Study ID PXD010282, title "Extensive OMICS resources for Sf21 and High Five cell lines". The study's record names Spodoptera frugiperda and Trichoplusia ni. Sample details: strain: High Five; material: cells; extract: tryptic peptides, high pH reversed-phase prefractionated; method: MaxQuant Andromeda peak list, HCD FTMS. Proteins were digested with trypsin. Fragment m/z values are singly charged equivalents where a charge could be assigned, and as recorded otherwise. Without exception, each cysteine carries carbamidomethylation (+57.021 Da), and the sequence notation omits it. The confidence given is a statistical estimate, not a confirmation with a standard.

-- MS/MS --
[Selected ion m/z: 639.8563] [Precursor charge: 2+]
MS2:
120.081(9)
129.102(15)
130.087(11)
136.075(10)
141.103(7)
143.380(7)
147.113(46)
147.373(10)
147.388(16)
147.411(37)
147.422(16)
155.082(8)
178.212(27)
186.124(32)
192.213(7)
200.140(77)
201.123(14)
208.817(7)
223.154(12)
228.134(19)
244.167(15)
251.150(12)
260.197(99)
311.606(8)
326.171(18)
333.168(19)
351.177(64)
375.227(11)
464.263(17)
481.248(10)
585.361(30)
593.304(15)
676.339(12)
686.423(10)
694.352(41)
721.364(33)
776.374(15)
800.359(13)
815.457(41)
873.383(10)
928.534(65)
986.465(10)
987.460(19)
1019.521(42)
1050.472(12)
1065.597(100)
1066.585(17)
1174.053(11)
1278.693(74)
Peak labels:
y1-H2O	129.10
y1-NH3	130.09
y1	147.11
a2	186.12
internal-HI-CO	223.15
internal-HI	251.15
y2	260.20
internal-PID	326.17
b3-H2O	333.17
b3	351.18
y3	375.23
b4	464.26
y5	585.36
b5	593.30
b6-H2O	676.34
b6	694.35
y7	815.46
y8	928.53
b9	1019.52
y9	1065.60
Best hit: NVHIETPIDIK
Conf.: 99%
Mass error: +0.1 ppm
Matched intensity: 57%
Cleavages seen: 8 of 10
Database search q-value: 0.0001
Protein's organism: Trichoplusia ni
Observed mass: 1277.698 Da
Order not fixed by the main ion series: N1-V2, P7-I8